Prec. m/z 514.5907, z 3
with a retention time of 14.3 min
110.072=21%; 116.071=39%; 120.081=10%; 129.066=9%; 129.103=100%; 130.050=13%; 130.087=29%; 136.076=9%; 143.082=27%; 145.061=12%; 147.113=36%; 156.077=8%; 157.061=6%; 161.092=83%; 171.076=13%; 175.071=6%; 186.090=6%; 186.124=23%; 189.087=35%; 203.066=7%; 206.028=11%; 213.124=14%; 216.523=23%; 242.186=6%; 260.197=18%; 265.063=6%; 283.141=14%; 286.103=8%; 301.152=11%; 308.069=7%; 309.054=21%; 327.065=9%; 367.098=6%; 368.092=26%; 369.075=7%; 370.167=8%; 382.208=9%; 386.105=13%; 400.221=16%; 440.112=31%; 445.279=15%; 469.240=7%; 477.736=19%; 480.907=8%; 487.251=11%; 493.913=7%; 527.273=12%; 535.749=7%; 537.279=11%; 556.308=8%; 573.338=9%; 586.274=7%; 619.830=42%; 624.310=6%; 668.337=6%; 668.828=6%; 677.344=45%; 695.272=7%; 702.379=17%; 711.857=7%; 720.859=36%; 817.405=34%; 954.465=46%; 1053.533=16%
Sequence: TSDGKVHDEQGQLK (0.99)
Monoisotopic mass: 1540.7481 Da
Precursor mass error: +1.4 ppm
Intensity explained: 65%
Backbone bonds with an ion: 11 of 13
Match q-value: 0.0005
Source protein: Uncharacterized protein (HERILL_LOCUS6160, A0A7R8UMF6)
Location: 46-59
Precursor neutral mass: 1540.750 Da
Order not fixed by the main ion series: G4-K5, G11-Q12
Peak assignments: {"129.10": "y(1)-H2O", "161.09": "a(2)", "954.47": "y(8)", "677.34": "y(12)^2+", "619.83": "y(11)^2+", "720.86": "y(13)^2+", "147.11": "y(1)", "189.09": "b(2)", "817.41": "y(7)", "130.09": "y(1)-NH3", "186.12": "internal-GK", "110.07": "Imm-H", "477.74": "y(8)^2+", "260.20": "y(2)", "702.38": "y(6)", "400.22": "internal-DGKV", "1053.53": "y(9)", "445.28": "y(4)", "171.08": "b(2)-H2O", "527.27": "y(9)^2+", "301.15": "internal-DGK", "573.34": "y(5)", "286.10": "b(3)-H2O", "480.91": "y(13)^3+", "556.31": "y(5)-NH3", "203.07": "internal-SD", "711.86": "y(13)-H2O^2+", "668.83": "y(12)-NH3^2+", "175.07": "internal-SD-CO", "668.34": "y(12)-H2O^2+", "242.19": "y(2)-H2O"}

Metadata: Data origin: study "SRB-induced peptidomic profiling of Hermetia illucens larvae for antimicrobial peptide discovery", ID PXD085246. Organism: Hermetia illucens. Sample conditions: material: whole larvae; time: fifth-instar larvae, 24 h after challenge; treatment: untreated control; extract: 8 M urea lysate, ultrafiltration filtrate (peptides). Digestion enzyme: none used. Mass spectrometer: Q Exactive HF-X. Fragmentation method: HCD.